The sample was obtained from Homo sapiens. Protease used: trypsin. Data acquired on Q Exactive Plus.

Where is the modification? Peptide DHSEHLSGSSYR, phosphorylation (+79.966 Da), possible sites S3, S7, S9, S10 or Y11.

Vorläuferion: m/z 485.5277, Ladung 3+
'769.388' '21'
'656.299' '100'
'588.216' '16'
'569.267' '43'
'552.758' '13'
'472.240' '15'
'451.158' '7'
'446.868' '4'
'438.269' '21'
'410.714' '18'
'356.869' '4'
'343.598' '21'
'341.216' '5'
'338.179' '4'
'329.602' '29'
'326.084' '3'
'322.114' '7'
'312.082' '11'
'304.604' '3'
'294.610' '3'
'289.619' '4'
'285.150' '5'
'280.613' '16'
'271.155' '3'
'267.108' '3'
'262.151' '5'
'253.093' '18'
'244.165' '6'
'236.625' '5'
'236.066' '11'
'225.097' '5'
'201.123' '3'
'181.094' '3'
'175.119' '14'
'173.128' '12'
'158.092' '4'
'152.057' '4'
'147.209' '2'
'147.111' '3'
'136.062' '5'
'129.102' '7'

The modification lies on S3, hence DHS(+79.97)EHLSGSSYR. There is a fit between b5++ at 343.598, y6+ at 656.299 and y7+ at 769.388 and S3, and none between b5++ at 343.598, y6+ at 656.299 and y7+ at 769.388 and S7. What is seen for y5+ at 569.267, y6+ at 656.299 and y7+ at 769.388 fits S3 and does not fit S9. S3 fits y5+ at 569.267, y6+ at 656.299 and y7+ at 769.388; the alternative, S10, fails to.

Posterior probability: 0.99
Peaks accounted for: 158.092 -> y1-NH3+, 173.128 -> internal-LS-CO, 175.119 -> y1+, 201.123 -> internal-LS, 225.097 -> a2+, 253.093 -> b2+, 267.108 -> internal-EH, 294.610 -> b5-H3PO4++, 322.114 -> b3-H3PO4+, 338.179 -> y2+, 343.598 -> b5++, 451.158 -> b4-H3PO4+, 552.758 -> y10-H3PO4++, 569.267 -> y5+, 588.216 -> b5-H3PO4+, 656.299 -> y6+, 769.388 -> y7+